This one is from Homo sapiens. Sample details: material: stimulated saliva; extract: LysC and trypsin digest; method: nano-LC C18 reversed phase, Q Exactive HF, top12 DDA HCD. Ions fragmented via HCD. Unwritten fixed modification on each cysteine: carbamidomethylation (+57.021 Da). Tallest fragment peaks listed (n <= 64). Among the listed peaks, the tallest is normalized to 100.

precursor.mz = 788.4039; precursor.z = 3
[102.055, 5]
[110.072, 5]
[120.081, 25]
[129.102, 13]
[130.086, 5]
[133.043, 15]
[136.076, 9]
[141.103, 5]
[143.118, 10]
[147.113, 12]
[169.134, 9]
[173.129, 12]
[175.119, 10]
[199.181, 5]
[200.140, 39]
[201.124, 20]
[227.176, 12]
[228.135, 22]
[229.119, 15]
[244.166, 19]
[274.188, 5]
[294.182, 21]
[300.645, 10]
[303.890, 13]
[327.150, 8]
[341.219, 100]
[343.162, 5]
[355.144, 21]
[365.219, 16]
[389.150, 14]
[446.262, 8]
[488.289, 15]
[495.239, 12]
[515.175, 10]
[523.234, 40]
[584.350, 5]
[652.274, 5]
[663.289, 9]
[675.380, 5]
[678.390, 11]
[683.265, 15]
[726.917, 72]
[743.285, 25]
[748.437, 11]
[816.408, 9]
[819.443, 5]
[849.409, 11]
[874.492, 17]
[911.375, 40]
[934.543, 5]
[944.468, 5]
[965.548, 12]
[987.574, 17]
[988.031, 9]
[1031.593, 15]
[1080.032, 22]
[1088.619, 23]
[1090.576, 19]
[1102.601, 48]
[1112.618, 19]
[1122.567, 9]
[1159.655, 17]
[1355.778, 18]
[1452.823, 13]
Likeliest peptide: VECPPCPAPPVAGPSVFLFPPK [very strong]
Theoretical neutral mass: 2362.1854 Da
Mass error: +1.9 ppm
Intensity explained: 62%
Cleavages seen: 14 of 21
Observed mass: 2362.190 Da
Labelled peaks:
[102.055, 5] "imm. E"
[110.072, 5] "unassigned"
[120.081, 25] "imm. F"
[129.102, 13] "y_1-H2O"
[130.086, 5] "y_1-NH3"
[133.043, 15] "imm. C(cam)"
[136.076, 9] "unassigned"
[141.103, 5] "unassigned"
[143.118, 10] "unassigned"
[147.113, 12] "y_1"
[169.134, 9] "unassigned"
[173.129, 12] "unassigned"
[175.119, 10] "unassigned"
[199.181, 5] "unassigned"
[200.140, 39] "unassigned"
[201.124, 20] "a_2"
[227.176, 12] "unassigned"
[228.135, 22] "int(VAG)"
[229.119, 15] "b_2"
[244.166, 19] "y_2"
[274.188, 5] "unassigned"
[294.182, 21] "int(PPV)"
[300.645, 10] "unassigned"
[303.890, 13] "unassigned"
[327.150, 8] "unassigned"
[341.219, 100] "y_3"
[343.162, 5] "unassigned"
[355.144, 21] "int(CPP)"
[365.219, 16] "int(APPV)"
[389.150, 14] "b_3"
[446.262, 8] "unassigned"
[488.289, 15] "y_4"
[495.239, 12] "unassigned"
[515.175, 10] "int(CPPC)"
[523.234, 40] "int(PPCPA)"
[584.350, 5] "y_5-NH3"
[652.274, 5] "unassigned"
[663.289, 9] "unassigned"
[675.380, 5] "unassigned"
[678.390, 11] "y_13++"
[683.265, 15] "unassigned"
[726.917, 72] "y_14++"
[743.285, 25] "b_6"
[748.437, 11] "y_6"
[816.408, 9] "unassigned"
[819.443, 5] "unassigned"
[849.409, 11] "unassigned"
[874.492, 17] "unassigned"
[911.375, 40] "b_8"
[934.543, 5] "y_8"
[944.468, 5] "unassigned"
[965.548, 12] "unassigned"
[987.574, 17] "unassigned"
[988.031, 9] "y_19++"
[1031.593, 15] "y_9"
[1080.032, 22] "unassigned"
[1088.619, 23] "y_10"
[1090.576, 19] "unassigned"
[1102.601, 48] "unassigned"
[1112.618, 19] "unassigned"
[1122.567, 9] "unassigned"
[1159.655, 17] "y_11"
[1355.778, 18] "y_13"
[1452.823, 13] "y_14"